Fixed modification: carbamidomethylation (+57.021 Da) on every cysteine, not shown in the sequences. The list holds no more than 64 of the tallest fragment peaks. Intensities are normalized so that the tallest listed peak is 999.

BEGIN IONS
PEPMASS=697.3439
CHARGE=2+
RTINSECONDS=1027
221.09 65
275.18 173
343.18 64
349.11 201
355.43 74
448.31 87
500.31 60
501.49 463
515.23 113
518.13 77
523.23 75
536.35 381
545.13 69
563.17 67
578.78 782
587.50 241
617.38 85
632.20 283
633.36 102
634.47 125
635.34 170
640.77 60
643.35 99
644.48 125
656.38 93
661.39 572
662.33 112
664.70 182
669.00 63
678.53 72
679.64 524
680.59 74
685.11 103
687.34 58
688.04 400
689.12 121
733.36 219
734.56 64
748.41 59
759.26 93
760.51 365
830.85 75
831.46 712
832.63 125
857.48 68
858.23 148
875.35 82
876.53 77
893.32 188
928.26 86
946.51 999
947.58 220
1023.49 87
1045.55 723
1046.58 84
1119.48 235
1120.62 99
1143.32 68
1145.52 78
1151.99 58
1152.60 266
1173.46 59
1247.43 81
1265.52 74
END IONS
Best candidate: GYQVDAVCPEKK
Estimated confidence: 0.99
Next best: none
Modified residues: only the fixed ones
Error: +1.8 ppm
Intensity explained: 57%
Backbone bonds with an ion: 9 of 11
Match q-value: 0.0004
Protein: Putative cysteine protease YraA (yraA, A0A136WDE8)
Position in protein: 29-40
Taxon: Anaerotignum neopropionicum
Peak identities:
- 275.18: y2
- 501.49: y4
- 661.39: y5
- 760.51: y6
- 831.46: y7
- 946.51: y8
- 1045.55: y9
- 523.23: y9++
- 1173.46: y10
- 587.50: y10++
- 669.00: y11++
- 221.09: b2
- 349.11: b3
- 448.31: b4
- 563.17: b5
- 733.36: b7
- 893.32: b8
- 1119.48: b10
- 643.35: y5-H2O
- 545.13: b5-H2O
- 875.35: b8-H2O
- 688.04: p-H2O++
- 662.33: y5 isotope
- 832.63: y7 isotope
- 947.58: y8 isotope
- 1046.58: y9 isotope
- 1120.62: b10 isotope

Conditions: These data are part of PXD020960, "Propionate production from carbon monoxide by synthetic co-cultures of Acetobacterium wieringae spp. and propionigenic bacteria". The study covers Acetobacterium wieringae and Anaerotignum neopropionicum DSM 3847. Sample conditions: strain: Acetobacterium wieringae strain JM + Anaerotignum neopropionicum DSM 3847; material: cell pellet; treatment: carbon monoxide with 20 mM acetate; medium: basal medium with 1 mM formate, 0.1 g/L yeast extract, 20 mM acetate, CO/N2/CO2 (50:30:20) headspace; time: day 15; extract: SDS lysate, in-gel trypsin digest; fraction: gel slice 2. Digestion: trypsin. Run on LTQ Orbitrap, fragmented with CID. Fragment tolerance: 0.5 m/z.